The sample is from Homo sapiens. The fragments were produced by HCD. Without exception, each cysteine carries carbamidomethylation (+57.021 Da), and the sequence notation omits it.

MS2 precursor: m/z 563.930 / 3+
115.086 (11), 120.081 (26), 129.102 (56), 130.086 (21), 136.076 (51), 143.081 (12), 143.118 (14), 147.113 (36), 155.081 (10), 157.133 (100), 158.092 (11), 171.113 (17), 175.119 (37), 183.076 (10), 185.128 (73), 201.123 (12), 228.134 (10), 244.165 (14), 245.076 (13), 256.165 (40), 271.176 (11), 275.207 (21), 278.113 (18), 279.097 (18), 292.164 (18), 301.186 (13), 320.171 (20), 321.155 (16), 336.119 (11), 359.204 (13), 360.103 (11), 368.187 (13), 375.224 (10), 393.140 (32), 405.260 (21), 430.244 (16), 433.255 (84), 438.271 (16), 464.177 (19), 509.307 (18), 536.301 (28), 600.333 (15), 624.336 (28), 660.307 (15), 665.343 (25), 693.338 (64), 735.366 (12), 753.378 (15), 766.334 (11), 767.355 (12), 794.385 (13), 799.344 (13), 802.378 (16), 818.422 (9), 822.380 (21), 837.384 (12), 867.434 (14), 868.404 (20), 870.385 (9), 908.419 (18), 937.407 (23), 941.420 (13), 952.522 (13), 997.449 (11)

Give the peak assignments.
y1-18 129.102; y1-17 130.086; Y immonium 136.076; y1 147.113; y2 275.207; b2 320.171; internal DED 360.103; y6-18^2 368.187; a3 405.260; b3 433.255; y3 438.271; y4 509.307; y5 624.336; a5 665.343; b5 693.338; y6-18 735.366; y6 753.378; a6 794.385; b6 822.380; y7 868.404; b7 937.407; y8 997.449

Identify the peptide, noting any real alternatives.
RYLMEEDEDAYKK (very strong)